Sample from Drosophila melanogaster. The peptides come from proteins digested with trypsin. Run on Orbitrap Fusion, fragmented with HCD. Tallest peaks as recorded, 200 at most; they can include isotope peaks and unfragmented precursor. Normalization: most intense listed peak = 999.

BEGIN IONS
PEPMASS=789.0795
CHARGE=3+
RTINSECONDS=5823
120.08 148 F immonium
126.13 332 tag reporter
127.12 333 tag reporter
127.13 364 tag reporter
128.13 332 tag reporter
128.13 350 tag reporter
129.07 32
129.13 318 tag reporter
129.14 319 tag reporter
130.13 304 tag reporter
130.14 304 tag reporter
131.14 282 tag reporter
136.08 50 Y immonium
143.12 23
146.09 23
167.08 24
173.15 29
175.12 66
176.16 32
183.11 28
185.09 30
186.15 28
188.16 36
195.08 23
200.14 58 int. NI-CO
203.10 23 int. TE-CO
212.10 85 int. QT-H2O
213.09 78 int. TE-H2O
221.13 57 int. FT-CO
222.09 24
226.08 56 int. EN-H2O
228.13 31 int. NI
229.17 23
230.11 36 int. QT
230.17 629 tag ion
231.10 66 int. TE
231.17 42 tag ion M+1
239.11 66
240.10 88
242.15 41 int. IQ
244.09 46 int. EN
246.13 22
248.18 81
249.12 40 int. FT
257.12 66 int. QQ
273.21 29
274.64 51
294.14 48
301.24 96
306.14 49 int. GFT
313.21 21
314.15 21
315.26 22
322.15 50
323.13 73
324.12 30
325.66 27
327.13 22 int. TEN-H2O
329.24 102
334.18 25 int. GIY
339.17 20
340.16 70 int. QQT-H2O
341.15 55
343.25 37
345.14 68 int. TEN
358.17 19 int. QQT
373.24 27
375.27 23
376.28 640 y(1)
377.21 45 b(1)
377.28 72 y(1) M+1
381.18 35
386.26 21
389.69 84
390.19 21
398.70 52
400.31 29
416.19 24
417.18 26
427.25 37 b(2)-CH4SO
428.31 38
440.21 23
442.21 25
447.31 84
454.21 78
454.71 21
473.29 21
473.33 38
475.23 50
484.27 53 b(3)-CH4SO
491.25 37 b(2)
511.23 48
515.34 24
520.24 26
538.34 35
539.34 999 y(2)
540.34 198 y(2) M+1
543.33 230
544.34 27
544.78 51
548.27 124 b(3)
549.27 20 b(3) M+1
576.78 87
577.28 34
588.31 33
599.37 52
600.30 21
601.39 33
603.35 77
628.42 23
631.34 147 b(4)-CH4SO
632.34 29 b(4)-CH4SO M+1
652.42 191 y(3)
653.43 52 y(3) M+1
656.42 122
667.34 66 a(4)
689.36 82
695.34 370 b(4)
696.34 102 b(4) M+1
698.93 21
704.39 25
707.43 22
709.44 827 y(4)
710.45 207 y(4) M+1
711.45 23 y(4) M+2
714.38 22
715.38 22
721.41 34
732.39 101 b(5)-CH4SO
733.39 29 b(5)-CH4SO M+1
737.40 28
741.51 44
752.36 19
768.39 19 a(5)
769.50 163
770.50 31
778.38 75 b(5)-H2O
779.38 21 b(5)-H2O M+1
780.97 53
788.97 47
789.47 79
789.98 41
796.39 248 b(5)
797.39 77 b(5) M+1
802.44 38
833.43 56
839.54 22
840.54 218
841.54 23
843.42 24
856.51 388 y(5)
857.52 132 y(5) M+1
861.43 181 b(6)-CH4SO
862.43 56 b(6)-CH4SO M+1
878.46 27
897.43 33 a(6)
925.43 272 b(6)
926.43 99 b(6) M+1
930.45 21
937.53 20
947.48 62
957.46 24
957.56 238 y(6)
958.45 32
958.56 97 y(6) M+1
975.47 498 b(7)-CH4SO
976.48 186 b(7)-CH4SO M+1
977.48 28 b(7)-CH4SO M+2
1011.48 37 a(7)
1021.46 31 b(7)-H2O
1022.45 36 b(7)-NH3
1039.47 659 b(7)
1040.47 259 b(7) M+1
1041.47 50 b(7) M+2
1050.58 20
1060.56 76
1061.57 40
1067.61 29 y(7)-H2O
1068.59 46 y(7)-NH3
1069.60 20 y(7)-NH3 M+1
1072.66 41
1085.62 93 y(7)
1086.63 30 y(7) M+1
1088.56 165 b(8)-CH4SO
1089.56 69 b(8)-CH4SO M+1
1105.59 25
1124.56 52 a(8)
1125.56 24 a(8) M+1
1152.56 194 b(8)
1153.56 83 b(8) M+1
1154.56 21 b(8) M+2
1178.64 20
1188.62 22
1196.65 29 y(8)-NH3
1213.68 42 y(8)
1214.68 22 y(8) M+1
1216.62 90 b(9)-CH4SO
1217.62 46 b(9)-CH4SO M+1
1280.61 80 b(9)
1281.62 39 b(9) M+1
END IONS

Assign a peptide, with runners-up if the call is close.
(+229.16)-M(+15.99)NGFTENIQQTFGIYK(+229.16) (0.99)

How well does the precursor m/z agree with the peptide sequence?
The m/z calculates to 789.0803, so the error is -1.0 ppm.